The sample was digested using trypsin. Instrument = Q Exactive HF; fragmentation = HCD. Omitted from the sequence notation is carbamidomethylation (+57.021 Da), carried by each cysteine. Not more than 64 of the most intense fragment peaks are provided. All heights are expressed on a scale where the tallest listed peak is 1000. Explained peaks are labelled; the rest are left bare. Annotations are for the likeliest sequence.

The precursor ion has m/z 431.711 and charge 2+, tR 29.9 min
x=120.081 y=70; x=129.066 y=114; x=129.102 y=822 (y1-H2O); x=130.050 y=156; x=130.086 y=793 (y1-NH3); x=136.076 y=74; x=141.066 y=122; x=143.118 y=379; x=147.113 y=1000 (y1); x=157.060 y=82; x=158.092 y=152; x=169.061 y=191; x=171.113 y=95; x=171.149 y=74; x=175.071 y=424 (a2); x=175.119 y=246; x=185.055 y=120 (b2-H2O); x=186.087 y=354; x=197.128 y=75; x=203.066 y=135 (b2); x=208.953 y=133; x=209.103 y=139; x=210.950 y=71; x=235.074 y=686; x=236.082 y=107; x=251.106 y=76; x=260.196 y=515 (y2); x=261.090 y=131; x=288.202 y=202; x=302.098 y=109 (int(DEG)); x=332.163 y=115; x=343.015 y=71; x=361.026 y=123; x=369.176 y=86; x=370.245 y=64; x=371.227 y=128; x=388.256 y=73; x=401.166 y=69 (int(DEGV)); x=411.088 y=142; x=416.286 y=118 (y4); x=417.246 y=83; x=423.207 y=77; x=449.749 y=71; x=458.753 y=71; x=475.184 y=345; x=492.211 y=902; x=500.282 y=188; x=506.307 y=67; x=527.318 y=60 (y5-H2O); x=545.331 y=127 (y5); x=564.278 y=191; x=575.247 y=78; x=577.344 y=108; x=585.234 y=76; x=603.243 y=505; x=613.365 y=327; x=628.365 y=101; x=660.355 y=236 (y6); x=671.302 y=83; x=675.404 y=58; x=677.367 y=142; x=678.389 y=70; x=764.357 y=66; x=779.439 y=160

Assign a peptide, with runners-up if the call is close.
DSDEGVLK
Chance of being right: 99%
Another precursor seems to contribute: AVAHHTTAAFIR (3+), giving b2 171.113, y1 175.119, y2 288.202, y4 506.307, y5 577.344, y6 678.389, y7 779.439